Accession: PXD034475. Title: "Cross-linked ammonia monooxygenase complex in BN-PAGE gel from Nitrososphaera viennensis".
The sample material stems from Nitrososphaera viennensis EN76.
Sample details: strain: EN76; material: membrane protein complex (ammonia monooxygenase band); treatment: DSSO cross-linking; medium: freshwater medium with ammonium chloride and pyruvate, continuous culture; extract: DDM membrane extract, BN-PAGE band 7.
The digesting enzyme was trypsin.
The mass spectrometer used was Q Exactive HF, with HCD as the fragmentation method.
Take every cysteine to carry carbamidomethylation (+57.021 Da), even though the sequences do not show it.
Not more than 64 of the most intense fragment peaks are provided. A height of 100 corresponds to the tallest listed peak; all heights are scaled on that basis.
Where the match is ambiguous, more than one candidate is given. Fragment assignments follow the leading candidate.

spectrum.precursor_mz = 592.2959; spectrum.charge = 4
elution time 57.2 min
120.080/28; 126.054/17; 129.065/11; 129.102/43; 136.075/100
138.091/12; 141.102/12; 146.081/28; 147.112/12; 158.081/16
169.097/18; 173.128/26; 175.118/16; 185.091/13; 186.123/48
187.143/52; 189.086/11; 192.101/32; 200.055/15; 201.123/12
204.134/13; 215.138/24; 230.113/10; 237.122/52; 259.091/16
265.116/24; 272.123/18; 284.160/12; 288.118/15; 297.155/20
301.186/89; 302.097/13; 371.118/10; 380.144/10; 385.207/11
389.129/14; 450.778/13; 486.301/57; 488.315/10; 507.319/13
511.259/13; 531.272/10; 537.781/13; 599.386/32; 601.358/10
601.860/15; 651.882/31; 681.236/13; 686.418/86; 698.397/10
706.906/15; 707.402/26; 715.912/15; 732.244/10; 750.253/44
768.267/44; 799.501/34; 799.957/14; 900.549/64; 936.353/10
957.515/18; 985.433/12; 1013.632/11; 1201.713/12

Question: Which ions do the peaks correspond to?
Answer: y1 +K (147.112); y2 +G (204.134); y3 +P (301.186); y5 +GK (486.301); y6 +I (599.386); y7 +S (686.418); y8 +I (799.501); y9 +T (900.549); y9++ (450.778); y10 +I (1013.632); y10++ (507.319); y12 +ST (1201.713); y12++ (601.358); y13++ +T (651.882); y14++ +Q (715.912); y16++ +PA (799.957); b2 +YT (265.116); b3 +D (380.144); b6 +N(+0.98)GE (681.236); b7 +S (768.267); b9 +PA (936.353); y1-H2O (129.102); y2-H2O (186.123); y3-NH3 (284.160); y14-H2O++ (706.906); y14-NH3++ (707.402); b7-H2O (750.253); a2 (237.122); internal-PA-CO (141.102); internal-PA (169.097); internal-IS-CO (173.128); internal-SP (185.091); internal-TI-CO (187.143); internal-TS (189.086); internal-IS (201.123); internal-TI (215.138); internal-QT (230.113); internal-PAQ (297.155); internal-N(+0.98)GE (302.097); internal-TDN(+0.98)G (389.129); immonium Y (136.075)

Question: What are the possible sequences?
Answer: YTDN(+0.98)GESPAQTSTITISIGKPGK
Confidence: 95%

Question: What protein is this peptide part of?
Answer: Uncharacterized protein (NVIE_016740, A0A060HS03), residues 574 to 596.

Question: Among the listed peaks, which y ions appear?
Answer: y1, y2, y3, y5, y6, y7, y8, y9, y10, y12, y13, y14 and y16.

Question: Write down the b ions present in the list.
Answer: b2, b3, b6, b7 and b9.